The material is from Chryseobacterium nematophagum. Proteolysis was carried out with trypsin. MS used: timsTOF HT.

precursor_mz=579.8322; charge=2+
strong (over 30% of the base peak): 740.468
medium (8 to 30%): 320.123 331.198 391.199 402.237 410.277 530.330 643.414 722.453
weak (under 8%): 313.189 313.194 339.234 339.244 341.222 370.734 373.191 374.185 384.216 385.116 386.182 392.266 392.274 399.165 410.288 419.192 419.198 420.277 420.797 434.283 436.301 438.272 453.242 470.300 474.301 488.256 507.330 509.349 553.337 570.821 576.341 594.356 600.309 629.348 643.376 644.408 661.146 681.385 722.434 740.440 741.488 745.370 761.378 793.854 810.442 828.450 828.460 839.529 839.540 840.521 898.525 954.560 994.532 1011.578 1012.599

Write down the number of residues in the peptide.
The peptide has 11 residues.

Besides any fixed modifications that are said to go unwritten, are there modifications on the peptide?
Yes. Present: deamidation on N3.

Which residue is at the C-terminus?
Lysine, K.

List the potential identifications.
FGN(deam)VPLKAPSK, 0.99

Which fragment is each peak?
313.189	y3-H2O
320.123	b3
331.198	y3
370.734	y7++
391.199	a4
402.237	y4
410.277	internal PLKA
419.192	b4
420.277	y8++
507.330	internal PLKAP
530.330	y5
570.821	precursor-H2O++
643.414	y6
722.453	y7-H2O
740.468	y7
810.442	b8-H2O
828.460	b8
839.540	y8
954.560	y9
994.532	b10-H2O
1011.578	y10

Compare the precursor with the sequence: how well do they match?
The calculated m/z equals 579.8295; accordingly, the error equals +4.6 ppm.

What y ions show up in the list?
y3, y4, y5, y6, y7, y8, y9 and y10.

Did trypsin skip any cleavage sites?
The peptide has 1, after K7.